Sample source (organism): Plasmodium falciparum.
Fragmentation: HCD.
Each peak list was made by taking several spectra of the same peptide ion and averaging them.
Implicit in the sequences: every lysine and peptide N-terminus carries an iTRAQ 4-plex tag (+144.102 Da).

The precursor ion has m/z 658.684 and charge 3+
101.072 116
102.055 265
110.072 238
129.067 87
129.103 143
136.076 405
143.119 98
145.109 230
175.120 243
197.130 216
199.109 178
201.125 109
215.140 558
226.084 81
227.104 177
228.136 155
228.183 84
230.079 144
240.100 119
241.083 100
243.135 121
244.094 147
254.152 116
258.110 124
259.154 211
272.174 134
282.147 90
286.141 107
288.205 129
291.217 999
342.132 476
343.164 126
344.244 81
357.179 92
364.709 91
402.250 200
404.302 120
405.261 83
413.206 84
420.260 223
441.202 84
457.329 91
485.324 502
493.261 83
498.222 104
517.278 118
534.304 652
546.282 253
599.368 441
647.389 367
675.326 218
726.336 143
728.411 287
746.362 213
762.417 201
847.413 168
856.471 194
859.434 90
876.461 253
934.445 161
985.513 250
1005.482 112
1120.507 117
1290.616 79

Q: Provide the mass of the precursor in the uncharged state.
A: Computed: 1973.030 Da. Method: (m/z − 1.00728) × 3.

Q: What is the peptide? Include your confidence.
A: NILNEQELNDINEK - very strong, 99%

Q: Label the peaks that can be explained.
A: y1 291.217, y2 420.260, y3 534.304, y4 647.389, y5 762.417, y6 876.461, b1 259.154, b3 485.324, b4 599.368, b5 728.411, b6 856.471, b7 985.513, y2-H2O 402.250, y3-NH3 517.278, y6-NH3 859.434, a2 344.244, a3 457.329, int(EL-CO) 215.140, int(NE-H2O) 226.084, int(LN) 228.136, int(ND) 230.079, int(EQ-H2O) 240.100, int(EL) 243.135, int(NE) 244.094, int(EQ) 258.110, int(LND) 343.164, int(LNE) 357.179, Imm-Q 101.072, Imm-E 102.055, intact tag 145.109

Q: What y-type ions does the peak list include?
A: y1, y2, y3, y4, y5 and y6.